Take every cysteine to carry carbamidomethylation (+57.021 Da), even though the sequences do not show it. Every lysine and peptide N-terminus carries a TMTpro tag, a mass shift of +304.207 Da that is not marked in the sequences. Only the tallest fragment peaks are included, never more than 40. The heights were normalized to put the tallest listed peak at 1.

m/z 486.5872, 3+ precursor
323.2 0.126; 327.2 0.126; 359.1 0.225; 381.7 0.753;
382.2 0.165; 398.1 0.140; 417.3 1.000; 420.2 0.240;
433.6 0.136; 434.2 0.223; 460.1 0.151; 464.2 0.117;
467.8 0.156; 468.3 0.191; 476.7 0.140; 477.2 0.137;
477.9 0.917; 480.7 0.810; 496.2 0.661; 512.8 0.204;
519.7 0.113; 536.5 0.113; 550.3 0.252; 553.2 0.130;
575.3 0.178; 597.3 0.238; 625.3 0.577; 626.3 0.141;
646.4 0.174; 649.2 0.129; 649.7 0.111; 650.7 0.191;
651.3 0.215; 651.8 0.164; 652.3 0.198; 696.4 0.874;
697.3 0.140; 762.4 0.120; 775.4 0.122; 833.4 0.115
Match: EYVHEHSPR
Estimated confidence: almost certain
Mass error: +1.0 ppm
Backbone bonds with an ion: 6 of 8
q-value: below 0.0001
Species: Streptomyces formicae
Stretches of unproven order: S7-R9
Peak assignments: [(359.1, "y3"), (496.2, "y4"), (625.3, "y5"), (762.4, "y6"), (381.7, "y6^2+"), (512.8, "y8^2+"), (434.2, "b1"), (597.3, "b2"), (696.4, "b3"), (833.4, "b4"), (417.3, "b4^2+"), (550.3, "b6^2+"), (480.7, "precursor-H2O^3+"), (626.3, "y5 M+1"), (697.3, "b3 M+1")]

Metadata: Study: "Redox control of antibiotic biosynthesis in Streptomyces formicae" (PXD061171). The sample analysed here came from Streptomyces formicae. The sample: material: whole-cell biomass; medium: SFM agar; time: 5 days growth. Proteins were subjected to digestion with trypsin. The fragmentation method was CID, and the measurements were made on Orbitrap Eclipse. Fragment tolerance: 0.5 m/z.